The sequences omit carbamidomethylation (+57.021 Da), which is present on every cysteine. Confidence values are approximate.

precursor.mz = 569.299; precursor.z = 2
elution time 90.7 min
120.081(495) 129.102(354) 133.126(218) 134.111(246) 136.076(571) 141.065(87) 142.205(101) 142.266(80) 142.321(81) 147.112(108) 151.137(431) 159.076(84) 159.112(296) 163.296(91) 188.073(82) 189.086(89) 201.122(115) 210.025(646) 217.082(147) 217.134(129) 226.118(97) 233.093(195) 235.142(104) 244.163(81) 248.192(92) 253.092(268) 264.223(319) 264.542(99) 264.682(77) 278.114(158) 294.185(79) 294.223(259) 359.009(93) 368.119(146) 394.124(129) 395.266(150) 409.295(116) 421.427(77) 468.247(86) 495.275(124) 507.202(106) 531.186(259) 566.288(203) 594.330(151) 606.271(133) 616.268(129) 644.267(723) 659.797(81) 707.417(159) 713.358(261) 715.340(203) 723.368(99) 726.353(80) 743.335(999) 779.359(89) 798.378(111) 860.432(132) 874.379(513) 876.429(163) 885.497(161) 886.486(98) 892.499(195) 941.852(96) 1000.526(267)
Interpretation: HDDYLVMLK(+4.03) 99%
Share of listed intensity explained: 45% | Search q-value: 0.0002 | Protein's organism: Homo sapiens | Stretches of unproven order: none
Peak labels: b6 = 743.335; b5 = 644.267; imm(Y) = 136.076; b7 = 874.379; y1 = 151.137; y2 = 264.223; b2 = 253.092; y8 = 1000.526; b4 = 531.186; y1-NH3 = 134.111; y1-H2O = 133.126; a6 = 715.340; y7 = 885.497; y3 = 395.266; b3 = 368.119; DDY internal = 394.124; a5 = 616.268

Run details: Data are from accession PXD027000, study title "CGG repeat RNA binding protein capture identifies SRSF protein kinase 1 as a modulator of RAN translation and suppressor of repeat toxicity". Sampled organism(s): Homo sapiens. Experimental condition: strain: HEK293T; material: cells; extract: FLAG pull-down of PP7-tagged RNA. The protease used was trypsin. Instrument and fragmentation method: Orbitrap Fusion, HCD.